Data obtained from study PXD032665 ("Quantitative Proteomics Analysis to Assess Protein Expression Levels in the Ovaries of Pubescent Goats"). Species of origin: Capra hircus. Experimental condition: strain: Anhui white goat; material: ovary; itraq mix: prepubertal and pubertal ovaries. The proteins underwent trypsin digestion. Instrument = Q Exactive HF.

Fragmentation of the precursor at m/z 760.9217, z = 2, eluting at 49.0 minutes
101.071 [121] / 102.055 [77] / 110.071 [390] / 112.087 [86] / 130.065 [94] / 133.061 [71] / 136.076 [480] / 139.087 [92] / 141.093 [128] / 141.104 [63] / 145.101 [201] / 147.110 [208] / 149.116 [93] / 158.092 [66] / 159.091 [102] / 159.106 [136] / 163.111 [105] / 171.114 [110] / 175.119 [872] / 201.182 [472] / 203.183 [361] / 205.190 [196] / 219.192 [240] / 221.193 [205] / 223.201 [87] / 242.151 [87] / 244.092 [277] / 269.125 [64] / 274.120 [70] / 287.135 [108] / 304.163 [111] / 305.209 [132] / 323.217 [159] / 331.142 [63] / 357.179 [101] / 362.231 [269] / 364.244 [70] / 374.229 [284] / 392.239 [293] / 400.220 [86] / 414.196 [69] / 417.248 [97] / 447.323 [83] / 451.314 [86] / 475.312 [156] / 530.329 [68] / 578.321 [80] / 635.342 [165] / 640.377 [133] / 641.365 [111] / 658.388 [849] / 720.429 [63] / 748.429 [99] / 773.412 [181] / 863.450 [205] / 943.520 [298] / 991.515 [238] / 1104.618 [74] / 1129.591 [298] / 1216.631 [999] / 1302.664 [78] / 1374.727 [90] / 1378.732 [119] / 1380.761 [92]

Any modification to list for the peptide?
Yes. The peptide carries the following: an iTRAQ 8-plex tag on the N-terminus.

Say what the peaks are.
175.119 (y1); 304.163 (y2); 417.248 (y3); 530.329 (y4); 658.388 (y5); 773.412 (y6); 943.520 (y8); 1129.591 (y9); 392.239 (b1); 578.321 (b2); 635.342 (b3); 748.429 (b4); 863.450 (b5); 991.515 (b6); 1104.618 (b7); 158.092 (y1-NH3); 287.135 (y2-NH3); 400.220 (y3-NH3); 640.377 (y5-H2O); 641.365 (y5-NH3); 364.244 (a1); 720.429 (a4); 357.179 (int IDQ); 414.196 (int GIDQ); 101.071 (Q immonium); 102.055 (E immonium); 112.087 (R-NH3 immonium); 159.091 (W immonium)

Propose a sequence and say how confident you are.
(itraq8)-SWGIDQIIER
ID confidence: 99%

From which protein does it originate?
Thiopurine S-methyltransferase (A0A8C2SHH5), residues 229 to 238 (shared; other genes: 3).

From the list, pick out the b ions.
b1, b2, b3, b4, b5, b6 and b7.

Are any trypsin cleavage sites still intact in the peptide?
Missed cleavages: none.

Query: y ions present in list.
y1, y2, y3, y4, y5, y6, y8 and y9.